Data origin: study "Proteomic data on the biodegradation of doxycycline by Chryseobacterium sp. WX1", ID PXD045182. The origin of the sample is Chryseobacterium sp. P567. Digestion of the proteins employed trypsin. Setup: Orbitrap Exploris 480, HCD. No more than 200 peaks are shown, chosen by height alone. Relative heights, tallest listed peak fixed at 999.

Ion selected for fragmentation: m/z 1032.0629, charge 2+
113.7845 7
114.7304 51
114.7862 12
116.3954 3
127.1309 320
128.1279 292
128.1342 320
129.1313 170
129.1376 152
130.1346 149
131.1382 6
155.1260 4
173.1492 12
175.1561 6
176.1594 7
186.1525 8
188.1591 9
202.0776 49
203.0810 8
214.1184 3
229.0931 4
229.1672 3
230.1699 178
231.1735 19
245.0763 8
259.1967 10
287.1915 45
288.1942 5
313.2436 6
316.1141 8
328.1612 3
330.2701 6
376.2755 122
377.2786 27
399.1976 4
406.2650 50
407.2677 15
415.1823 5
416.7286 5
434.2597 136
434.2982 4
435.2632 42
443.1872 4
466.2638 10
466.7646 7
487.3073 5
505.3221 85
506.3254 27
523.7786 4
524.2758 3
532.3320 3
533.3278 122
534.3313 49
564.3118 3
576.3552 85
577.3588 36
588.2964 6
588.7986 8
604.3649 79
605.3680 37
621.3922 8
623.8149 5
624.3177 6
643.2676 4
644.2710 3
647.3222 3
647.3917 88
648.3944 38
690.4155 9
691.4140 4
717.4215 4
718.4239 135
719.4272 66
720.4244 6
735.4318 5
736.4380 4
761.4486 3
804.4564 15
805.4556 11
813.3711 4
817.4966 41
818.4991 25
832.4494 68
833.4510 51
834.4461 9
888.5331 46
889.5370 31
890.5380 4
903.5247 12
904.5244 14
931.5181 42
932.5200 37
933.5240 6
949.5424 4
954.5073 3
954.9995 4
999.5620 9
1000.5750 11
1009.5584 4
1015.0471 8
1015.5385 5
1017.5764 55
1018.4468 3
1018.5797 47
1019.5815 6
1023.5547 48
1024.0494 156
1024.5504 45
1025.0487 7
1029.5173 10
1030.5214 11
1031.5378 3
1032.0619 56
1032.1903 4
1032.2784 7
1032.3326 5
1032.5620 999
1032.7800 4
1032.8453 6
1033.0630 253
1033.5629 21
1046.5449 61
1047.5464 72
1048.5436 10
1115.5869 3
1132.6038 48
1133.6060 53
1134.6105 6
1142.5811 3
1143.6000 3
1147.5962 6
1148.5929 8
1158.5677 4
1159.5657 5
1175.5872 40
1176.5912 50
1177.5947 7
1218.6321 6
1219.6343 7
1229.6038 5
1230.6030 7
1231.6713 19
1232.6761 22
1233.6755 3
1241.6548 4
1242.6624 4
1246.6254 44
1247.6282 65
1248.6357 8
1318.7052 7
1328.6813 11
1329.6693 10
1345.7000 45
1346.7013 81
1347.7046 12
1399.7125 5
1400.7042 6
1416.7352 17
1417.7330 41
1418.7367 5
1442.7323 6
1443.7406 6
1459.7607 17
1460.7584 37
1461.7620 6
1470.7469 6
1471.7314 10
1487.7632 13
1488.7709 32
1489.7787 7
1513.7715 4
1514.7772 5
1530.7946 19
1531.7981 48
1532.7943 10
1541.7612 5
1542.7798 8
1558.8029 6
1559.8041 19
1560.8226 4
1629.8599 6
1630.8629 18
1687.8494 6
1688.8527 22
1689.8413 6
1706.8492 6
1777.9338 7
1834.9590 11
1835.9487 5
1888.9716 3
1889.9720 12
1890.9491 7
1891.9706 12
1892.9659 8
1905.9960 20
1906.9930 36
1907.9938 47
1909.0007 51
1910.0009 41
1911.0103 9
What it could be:
#1 (+229.16)-GFVANNVDEAVAAAEK(+229.16) [99%]
PTMs: a TMT 6/10/11-plex tag on the N-terminus and a TMT 6/10/11-plex tag on K16; Molecular formula: C85[13C]8H149N21[15N]2O29; Explained intensity: 63%; Precursor neutral mass: 2062.111 Da; Order taken from the database: none
Peak identities:
127.1309,reporter
128.1279,reporter
128.1342,reporter
129.1313,reporter
129.1376,reporter
130.1346,reporter
131.1382,reporter
214.1184,NV internal
229.0931,NN internal
230.1699,intact tag
231.1735,intact tag 13C
245.0763,DE internal
259.1967,a1+
287.1915,b1+
288.1942,b1+ 13C
316.1141,DEA internal
328.1612,NNV internal
376.2755,y1+
377.2786,y1+ 13C
399.1976,VANN internal
406.2650,a2+
407.2677,a2+ 13C
415.1823,VDEA internal
434.2597,b2+
435.2632,b2+ 13C
443.1872,NNVD internal
487.3073,y2-H2O+
505.3221,y2+
506.3254,y2+ 13C
533.3278,b3+
534.3313,b3+ 13C
576.3552,y3+
577.3588,y3+ 13C
604.3649,b4+
605.3680,b4+ 13C
647.3917,y4+
648.3944,y4+ 13C
718.4239,y5+
719.4272,y5+ 13C
720.4244,y5+ 13C2
804.4564,a6+
805.4556,a6+ 13C
817.4966,y6+
818.4991,y6+ 13C
832.4494,b6+
833.4510,b6+ 13C
888.5331,y7+
889.5370,y7+ 13C
890.5380,y7+ 13C2
903.5247,a7+
931.5181,b7+
932.5200,b7+ 13C
933.5240,b7+ 13C2
999.5620,y8-H2O+
1017.5764,y8+
1018.5797,y8+ 13C
1019.5815,y8+ 13C2
1023.5547,p-NH3++
1029.5173,b8-NH3+
1030.5214,b8-NH3+ 13C
1032.0619,p++
1046.5449,b8+
1047.5464,b8+ 13C
1048.5436,b8+ 13C2
1115.5869,y9-NH3+
1132.6038,y9+
1133.6060,y9+ 13C
1134.6105,y9+ 13C2
1147.5962,a9+
1148.5929,a9+ 13C
1158.5677,b9-NH3+
1159.5657,b9-NH3+ 13C
1175.5872,b9+
1176.5912,b9+ 13C
1177.5947,b9+ 13C2
1218.6321,a10+
1219.6343,a10+ 13C
1229.6038,b10-NH3+
1230.6030,b10-NH3+ 13C
1231.6713,y10+
1232.6761,y10+ 13C
1233.6755,y10+ 13C2
1246.6254,b10+
1247.6282,b10+ 13C
1248.6357,b10+ 13C2
1345.7000,b11+
1399.7125,b12-NH3+
1400.7042,b12-NH3+ 13C
1416.7352,b12+
1442.7323,y12-NH3+
1443.7406,y12-NH3+ 13C
1459.7607,y12+
1470.7469,b13-NH3+
1487.7632,b13+
1513.7715,y13-NH3+
1514.7772,y13-NH3+ 13C
1530.7946,y13+
1558.8029,b14+
1629.8599,y14+
1687.8494,b15+